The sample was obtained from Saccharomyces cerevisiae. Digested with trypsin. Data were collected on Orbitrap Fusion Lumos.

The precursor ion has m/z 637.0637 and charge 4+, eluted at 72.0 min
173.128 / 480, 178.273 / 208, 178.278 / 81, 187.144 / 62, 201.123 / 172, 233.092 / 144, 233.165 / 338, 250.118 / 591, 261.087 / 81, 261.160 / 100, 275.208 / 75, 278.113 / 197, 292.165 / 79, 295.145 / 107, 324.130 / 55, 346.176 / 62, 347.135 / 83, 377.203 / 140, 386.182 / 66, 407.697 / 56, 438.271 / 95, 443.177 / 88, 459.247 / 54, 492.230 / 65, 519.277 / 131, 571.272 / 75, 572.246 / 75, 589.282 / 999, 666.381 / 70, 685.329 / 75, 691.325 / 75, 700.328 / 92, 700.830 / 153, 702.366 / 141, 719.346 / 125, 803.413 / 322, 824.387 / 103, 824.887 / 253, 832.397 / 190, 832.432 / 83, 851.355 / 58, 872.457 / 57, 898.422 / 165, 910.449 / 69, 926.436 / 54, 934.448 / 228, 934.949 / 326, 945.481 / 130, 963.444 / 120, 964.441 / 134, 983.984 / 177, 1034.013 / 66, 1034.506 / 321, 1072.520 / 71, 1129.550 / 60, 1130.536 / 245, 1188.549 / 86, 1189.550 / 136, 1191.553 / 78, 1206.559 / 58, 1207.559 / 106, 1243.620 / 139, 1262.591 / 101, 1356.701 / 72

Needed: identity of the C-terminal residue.
The residue is lysine (K).

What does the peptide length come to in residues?
Length: 21 residues.

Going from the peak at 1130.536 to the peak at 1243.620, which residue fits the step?
A gap of 113.084 fits leucine or isoleucine (L/I), residue mass 113.084.

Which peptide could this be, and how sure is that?
#1 NYSLTVNMEHLIGYN[Deamidated]EDIYKK: 95%

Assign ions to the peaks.
250.12 [a2] | 261.09 [b2-NH3] | 275.21 [y2] | 278.11 [b2] | 347.14 [b3-H2O] | 438.27 [y3] | 666.38 [y5] | 910.45 [y7] | 934.45 [y15^2] | 934.95 [y15^2 M+1] | 983.98 [y16^2] | 1034.51 [y17^2] | 1130.54 [y9] | 1191.55 [b20-NH3^2] | 1243.62 [y10] | 1356.70 [y11]